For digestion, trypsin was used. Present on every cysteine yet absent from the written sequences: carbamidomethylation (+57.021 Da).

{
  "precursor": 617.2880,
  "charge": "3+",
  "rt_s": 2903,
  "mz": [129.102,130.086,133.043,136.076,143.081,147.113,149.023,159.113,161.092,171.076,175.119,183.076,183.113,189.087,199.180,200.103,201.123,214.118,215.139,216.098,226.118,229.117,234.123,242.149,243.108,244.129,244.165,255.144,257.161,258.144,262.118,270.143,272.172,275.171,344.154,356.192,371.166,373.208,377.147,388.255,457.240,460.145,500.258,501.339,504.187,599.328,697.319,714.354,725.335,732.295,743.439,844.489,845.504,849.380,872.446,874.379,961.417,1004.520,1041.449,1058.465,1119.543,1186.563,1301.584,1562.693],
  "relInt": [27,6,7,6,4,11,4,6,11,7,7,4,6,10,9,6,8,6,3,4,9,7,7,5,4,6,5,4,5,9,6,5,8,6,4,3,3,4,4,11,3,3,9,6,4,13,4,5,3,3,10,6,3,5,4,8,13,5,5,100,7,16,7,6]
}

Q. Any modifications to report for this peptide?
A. No modification to report.

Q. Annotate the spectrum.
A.
- y1, 175.119
- y2, 272.172
- y4, 500.258
- y5, 599.328
- y6, 714.354
- y7, 874.379
- y8, 961.417
- y9, 1058.465
- y10, 1186.563
- y11, 1301.584
- y13, 1562.693
- b2, 189.087
- y2-NH3, 255.144
- y6-NH3, 697.319
- y9-NH3, 1041.449
- b2-H2O, 171.076
- b3-H2O, 270.143
- a2, 161.092
- VN internal, 214.118
- NF-CO internal, 234.123
- DK internal, 244.129
- NF internal, 262.118
- NFD internal, 377.147
- immonium C(cam), 133.043

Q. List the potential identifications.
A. TSVNFDKPSCDVNNPR
Confidence: 99%

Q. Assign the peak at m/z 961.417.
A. The m/z 961.417 peak is y8, meaning the last 8 residues (SCDVNNPR), charge 1+.

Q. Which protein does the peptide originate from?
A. TPM domain-containing protein (G4VT07), residues 82 to 97 (not unique: other genes encoding it, 1).

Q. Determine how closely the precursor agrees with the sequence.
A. The calculated m/z equals 617.2881; accordingly, the error equals -0.2 ppm.

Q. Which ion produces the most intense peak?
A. m/z 1058.465, ion y9, the last 9 residues (PSCDVNNPR), charge 1+.